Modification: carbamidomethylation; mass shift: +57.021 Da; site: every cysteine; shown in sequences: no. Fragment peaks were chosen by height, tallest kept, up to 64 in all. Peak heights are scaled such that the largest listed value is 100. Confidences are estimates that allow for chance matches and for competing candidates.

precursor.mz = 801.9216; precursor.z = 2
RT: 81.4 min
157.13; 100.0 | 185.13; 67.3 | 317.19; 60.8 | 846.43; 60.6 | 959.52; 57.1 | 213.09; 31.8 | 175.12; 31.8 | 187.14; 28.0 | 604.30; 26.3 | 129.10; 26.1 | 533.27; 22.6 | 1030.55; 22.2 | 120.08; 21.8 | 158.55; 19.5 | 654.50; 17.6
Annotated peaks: 175.12 = y1 +R | 317.19 = y3 +AA | 533.27 = y5 +TD | 604.30 = y6 +A | 846.43 = y8 +EL | 959.52 = y9 +I | 1030.55 = y10 +A | 185.13 = b2 +AL | 157.13 = a2
Interpretation: ALEGTTAIELATDAAR, 99%
PTMs: none | Elemental formula: C67H115N19O26 | Matched intensity: 76% | Bonds covered: 8 of 15 | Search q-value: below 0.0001 | Precursor neutral mass: 1601.829 Da | Residues the ladder does not order: A1-L2, E3-T6, E9-L10, T12-D13

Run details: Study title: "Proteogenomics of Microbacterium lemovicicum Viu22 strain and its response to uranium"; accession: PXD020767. In terms of species, the sample is from Microbacterium sp. LEw-1055. The sample was digested using trypsin. For these measurements the instrument was Q Exactive HF.